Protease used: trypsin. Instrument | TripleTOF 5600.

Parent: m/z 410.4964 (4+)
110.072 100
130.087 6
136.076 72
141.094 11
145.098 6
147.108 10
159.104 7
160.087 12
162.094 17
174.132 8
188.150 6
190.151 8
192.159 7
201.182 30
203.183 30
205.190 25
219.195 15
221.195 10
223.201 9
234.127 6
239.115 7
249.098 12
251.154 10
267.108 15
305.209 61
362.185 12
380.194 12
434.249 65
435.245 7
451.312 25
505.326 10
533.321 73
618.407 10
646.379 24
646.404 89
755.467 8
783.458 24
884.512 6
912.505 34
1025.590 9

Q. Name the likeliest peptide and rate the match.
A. [iTRAQ8plex]-EVLHELYK[iTRAQ8plex]
Confidence in the match: 99%

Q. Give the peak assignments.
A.
110.072 imm H
136.076 imm Y
239.115 internal-HE-CO
249.098 internal-HE-H2O
267.108 internal-HE
305.209 intact tag
434.249 b1
451.312 y1
505.326 a2
533.321 b2
618.407 a3
646.404 b3
755.467 a4
783.458 b4
884.512 a5
912.505 b5
1025.590 b6

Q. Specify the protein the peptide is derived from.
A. V-type proton ATPase subunit C 1 (Atp6v1c1, Q9Z1G3), residues 333 to 340.

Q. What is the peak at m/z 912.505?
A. It is b5 at m/z 912.505: the first 5 residues (EVLHE), charge 1+.

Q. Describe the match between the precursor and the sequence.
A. Referenced to the computed m/z of 410.4973, the error is -2.3 ppm.